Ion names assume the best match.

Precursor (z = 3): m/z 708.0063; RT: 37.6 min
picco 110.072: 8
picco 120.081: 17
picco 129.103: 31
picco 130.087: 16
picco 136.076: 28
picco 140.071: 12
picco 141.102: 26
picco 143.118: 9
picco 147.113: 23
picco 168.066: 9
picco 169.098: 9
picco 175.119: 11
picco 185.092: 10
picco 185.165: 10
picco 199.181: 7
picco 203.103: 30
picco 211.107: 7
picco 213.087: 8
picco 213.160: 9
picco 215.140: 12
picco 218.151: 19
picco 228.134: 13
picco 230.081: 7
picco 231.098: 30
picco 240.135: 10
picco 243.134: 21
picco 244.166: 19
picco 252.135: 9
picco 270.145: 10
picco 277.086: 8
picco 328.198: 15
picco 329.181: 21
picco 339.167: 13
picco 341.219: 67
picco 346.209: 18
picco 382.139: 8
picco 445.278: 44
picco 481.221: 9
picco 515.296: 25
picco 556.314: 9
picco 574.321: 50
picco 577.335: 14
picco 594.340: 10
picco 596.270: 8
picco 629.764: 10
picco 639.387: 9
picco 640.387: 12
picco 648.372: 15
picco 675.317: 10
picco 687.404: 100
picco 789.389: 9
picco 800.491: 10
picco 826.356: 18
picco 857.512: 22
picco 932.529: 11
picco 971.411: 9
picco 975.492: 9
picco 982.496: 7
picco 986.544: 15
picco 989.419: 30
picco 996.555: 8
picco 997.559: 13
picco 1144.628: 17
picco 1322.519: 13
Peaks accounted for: 147.113 [y1], 218.151 [y2], 346.209 [y3], 445.278 [y4], 574.321 [y5], 687.404 [y6], 800.491 [y7], 857.512 [y8], 986.544 [y9], 231.098 [b2], 826.356 [b7], 989.419 [b8], 1322.519 [b11], 129.103 [y1-H2O], 130.087 [y1-NH3], 328.198 [y3-H2O], 329.181 [y3-NH3], 556.314 [y5-H2O], 213.087 [b2-H2O], 971.411 [b8-H2O], 203.103 [a2], 215.140 [internal LT], 228.134 [internal VQ], 243.134 [internal EL], 277.086 [internal M(+15.99)E], 382.139 [internal HED], 110.072 [imm(H)], 136.076 [imm(Y)]
Shortlist:
- TELTHEDYM(+15.99)EGILEVQAK 99%
Modifications: oxidation on M9 | Molecular formula: C91H144N22O34S | Explained intensity: 57% | Backbone bonds with an ion: 12 of 17 | Protein match: 26S proteasome regulatory subunit 6A (PSMC3, P17980) | Protein positions: 413-430

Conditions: The sample originates from Homo sapiens. The spectra were recorded with HCD fragmentation.